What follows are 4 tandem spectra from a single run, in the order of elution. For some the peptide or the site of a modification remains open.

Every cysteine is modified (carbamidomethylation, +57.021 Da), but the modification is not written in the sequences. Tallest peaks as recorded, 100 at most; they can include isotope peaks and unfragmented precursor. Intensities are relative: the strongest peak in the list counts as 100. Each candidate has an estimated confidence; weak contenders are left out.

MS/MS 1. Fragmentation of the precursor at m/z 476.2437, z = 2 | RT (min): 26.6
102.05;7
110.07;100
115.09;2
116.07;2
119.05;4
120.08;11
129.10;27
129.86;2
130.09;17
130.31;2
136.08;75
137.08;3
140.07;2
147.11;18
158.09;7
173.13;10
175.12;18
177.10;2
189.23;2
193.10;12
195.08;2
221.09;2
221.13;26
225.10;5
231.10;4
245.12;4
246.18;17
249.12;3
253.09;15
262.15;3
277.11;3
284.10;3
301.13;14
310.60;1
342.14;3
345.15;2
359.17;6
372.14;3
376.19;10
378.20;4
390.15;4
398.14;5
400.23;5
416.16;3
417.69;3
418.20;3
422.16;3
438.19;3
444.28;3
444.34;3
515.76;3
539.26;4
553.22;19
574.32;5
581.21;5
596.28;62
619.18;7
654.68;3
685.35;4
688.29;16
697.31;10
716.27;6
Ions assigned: 147.11 = y1+ +K, 378.20 = y4+ +GSS, 574.32 = y6+ +PV, 249.12 = b2+ +TF, 129.10 = y1-H2O+, 130.09 = y1-NH3+, 685.35 = y7-H2O+, 221.13 = a2+, 102.05 = Imm-E, 120.08 = Imm-F
Top candidate: TFEPVGSSK (0.60)
Probably co-isolated: YHHDYIGYNSR [z=3] - 175.12 = y1+, 262.15 = y2+, 301.13 = b2+, 376.19 = y3+, 438.19 = b3+, 539.26 = y4+, 553.22 = b4+, 596.28 = y5+, 716.27 = b5+

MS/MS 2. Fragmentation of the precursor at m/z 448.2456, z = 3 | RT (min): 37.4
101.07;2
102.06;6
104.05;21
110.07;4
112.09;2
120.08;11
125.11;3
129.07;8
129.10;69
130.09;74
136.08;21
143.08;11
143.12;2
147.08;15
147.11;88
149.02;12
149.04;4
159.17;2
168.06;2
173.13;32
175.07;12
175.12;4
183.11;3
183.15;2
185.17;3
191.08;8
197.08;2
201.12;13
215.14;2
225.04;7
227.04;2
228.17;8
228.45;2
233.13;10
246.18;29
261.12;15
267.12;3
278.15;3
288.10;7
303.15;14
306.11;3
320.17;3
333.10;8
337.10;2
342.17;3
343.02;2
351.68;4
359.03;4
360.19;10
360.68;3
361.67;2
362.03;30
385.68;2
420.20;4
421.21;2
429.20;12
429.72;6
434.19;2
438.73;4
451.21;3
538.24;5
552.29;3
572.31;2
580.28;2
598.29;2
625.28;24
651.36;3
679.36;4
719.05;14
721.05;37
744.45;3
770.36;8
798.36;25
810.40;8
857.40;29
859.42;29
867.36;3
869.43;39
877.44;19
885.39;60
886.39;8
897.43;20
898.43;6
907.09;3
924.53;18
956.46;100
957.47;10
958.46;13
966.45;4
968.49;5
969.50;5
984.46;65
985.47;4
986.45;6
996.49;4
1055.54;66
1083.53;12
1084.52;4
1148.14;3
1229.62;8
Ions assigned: 147.11 = y1+ +K, 246.18 = y2+ +V, 173.13 = y3++ +V, 924.53 = y7+, 201.12 = b2+ +IS, 129.10 = y1-H2O+, 130.09 = y1-NH3+, 228.17 = y2-H2O+, 744.45 = y6-NH3+, 183.11 = b2-H2O+, 360.68 = b6-H2O++, 288.10 = internal SSM-H2O, 306.11 = internal SSM, 360.19 = internal PYV, 451.21 = internal MYR, 538.24 = internal SMYR, 580.28 = internal YRPY, 104.05 = Imm-M, 112.09 = Imm-R-NH3, 136.08 = Imm-Y
Top candidate: ISSMYRPYVVK (0.90)
Formula: C62H99N15O16S
Theoretical neutral mass: 1341.7115 Da
Precursor error: +2.6 ppm
Intensity explained: 31%
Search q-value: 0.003

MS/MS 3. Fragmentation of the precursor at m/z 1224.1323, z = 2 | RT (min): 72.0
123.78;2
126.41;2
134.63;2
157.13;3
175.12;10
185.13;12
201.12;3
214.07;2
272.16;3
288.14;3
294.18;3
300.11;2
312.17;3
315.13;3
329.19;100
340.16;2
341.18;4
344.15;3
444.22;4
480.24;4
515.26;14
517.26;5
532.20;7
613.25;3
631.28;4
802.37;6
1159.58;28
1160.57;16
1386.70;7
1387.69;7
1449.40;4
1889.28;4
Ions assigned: none made
Top candidate: unknown

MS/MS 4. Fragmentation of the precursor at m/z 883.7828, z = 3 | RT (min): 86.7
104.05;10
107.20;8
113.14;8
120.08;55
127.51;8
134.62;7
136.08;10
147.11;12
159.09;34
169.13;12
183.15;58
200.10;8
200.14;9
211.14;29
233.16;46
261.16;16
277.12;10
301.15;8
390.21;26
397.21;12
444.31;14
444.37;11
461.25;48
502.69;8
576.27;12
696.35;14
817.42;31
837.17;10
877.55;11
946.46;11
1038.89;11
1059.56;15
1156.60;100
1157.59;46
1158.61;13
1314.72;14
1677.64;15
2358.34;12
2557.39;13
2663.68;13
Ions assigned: none made
Top candidate: no peptide assigned

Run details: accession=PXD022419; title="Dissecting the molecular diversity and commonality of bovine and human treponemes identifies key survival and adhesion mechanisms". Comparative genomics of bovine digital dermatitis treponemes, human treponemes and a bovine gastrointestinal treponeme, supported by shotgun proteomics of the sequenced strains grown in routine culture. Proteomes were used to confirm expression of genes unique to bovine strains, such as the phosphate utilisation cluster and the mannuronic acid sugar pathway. Conditions of this sample: material: cell pellet. The peptides come from proteins digested with trypsin. Spectrometer: Q Exactive.